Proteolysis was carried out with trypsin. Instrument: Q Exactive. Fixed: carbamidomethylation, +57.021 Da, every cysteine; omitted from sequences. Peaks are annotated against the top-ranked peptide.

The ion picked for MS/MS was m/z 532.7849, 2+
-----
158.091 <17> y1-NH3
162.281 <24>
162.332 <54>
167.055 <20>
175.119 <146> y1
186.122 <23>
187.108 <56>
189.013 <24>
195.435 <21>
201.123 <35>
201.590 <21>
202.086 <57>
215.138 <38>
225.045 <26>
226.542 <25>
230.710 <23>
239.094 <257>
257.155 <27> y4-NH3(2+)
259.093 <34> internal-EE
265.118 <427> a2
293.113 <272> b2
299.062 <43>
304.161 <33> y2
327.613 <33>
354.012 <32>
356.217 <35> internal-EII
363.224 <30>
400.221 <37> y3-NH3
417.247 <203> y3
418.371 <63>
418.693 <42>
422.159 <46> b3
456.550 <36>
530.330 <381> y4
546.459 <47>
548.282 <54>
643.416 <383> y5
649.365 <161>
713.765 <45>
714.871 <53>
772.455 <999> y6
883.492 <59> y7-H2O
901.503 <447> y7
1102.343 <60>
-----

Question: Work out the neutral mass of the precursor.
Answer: (m/z − 1.00728) × 2 = 1063.555 Da.

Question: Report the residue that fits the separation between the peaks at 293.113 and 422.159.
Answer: A residue mass of 129.043, that of glutamate (E), matches the observed gap of 129.046.

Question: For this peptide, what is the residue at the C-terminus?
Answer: R, that is, arginine.

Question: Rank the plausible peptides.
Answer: YEEIILER
Reliability: 99%

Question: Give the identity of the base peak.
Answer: m/z 772.455 = y6; the last 6 residues (EIILER), charge 1+.